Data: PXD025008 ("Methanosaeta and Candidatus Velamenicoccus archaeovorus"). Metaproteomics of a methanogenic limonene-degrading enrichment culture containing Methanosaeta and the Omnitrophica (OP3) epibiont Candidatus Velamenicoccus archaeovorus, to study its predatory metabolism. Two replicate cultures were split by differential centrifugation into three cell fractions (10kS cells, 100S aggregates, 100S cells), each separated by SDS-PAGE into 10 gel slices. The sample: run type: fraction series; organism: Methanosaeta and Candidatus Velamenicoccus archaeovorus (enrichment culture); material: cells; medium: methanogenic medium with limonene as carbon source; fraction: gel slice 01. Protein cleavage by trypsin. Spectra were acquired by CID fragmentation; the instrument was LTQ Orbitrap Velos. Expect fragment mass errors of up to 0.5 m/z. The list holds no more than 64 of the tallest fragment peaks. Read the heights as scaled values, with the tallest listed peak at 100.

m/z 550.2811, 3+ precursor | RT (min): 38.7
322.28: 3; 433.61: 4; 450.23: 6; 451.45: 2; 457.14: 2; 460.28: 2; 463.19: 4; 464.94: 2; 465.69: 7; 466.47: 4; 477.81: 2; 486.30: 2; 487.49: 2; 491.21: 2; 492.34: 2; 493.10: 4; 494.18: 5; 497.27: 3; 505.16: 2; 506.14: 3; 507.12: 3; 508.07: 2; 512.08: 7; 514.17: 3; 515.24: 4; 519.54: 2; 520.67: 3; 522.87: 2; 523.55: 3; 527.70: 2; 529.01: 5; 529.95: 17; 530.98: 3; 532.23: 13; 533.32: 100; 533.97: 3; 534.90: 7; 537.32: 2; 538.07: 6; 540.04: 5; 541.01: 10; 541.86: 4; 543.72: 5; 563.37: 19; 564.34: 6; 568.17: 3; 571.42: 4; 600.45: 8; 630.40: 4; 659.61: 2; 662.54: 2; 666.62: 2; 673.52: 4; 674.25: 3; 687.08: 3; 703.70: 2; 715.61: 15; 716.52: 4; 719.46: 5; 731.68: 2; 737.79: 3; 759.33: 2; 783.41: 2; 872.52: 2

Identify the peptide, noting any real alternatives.
1. M[Oxidation]RPLGPDM[Oxidation]GVIFQR (very high, 99%)

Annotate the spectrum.
450.23 -> y3 | 563.37 -> y4 | 564.34 -> y4 isotope | 571.42 -> b5 | 662.54 -> y5 | 719.46 -> y6 | 783.41 -> b7